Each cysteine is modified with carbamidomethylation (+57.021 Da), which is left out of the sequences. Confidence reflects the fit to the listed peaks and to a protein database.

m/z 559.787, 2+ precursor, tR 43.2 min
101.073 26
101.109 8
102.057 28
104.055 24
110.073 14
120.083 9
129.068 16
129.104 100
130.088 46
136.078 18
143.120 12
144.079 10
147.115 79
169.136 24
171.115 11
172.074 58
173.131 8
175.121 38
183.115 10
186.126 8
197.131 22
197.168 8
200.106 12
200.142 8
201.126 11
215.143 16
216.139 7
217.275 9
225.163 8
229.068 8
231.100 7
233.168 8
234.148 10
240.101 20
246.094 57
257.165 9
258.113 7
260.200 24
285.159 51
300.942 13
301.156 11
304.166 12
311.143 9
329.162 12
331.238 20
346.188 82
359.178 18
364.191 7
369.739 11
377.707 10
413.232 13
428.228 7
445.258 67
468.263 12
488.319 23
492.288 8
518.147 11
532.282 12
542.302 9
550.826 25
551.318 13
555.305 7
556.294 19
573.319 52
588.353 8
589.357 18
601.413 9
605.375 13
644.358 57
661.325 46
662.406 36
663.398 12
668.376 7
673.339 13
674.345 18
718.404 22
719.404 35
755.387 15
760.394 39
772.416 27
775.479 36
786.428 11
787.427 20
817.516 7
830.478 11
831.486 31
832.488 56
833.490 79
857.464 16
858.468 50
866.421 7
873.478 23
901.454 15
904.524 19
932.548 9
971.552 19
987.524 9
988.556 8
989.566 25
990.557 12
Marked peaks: 175.121 -> y1 +R | 304.166 -> y2 +E | 532.282 -> y4 +VE | 661.325 -> y5 +E | 760.394 -> y6 +V | 873.478 -> y7 +L | 987.524 -> y8 +N | 246.094 -> b2 +MN | 359.178 -> b3 +L | 229.068 -> b2-NH3 | 102.057 -> Imm-E | 104.055 -> Imm-M
Best match: MNLVEVEER
Confidence: 90%
Chemical formula: C46H79N13O17S; Bond coverage: 7 of 8; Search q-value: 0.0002; Species: Carnobacterium maltaromaticum
Likely also present: KSLYLGIEQAQVGNR/3 at m/z 559.32, with 216.139 -> b2 | 346.188 -> y3 | 445.258 -> y4 | 492.288 -> b4 | 573.319 -> y5 | 605.375 -> b5 | 644.358 -> y6 | 772.416 -> y7 | 775.479 -> b7 | 904.524 -> b8

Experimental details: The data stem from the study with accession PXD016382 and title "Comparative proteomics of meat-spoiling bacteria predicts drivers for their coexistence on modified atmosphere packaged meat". Experimental condition: material: bacterial cells; medium: meat simulation medium; time: exponential growth phase. The enzyme used for digestion was trypsin. Acquisition details: instrument Q Exactive HF-X, fragmentation HCD.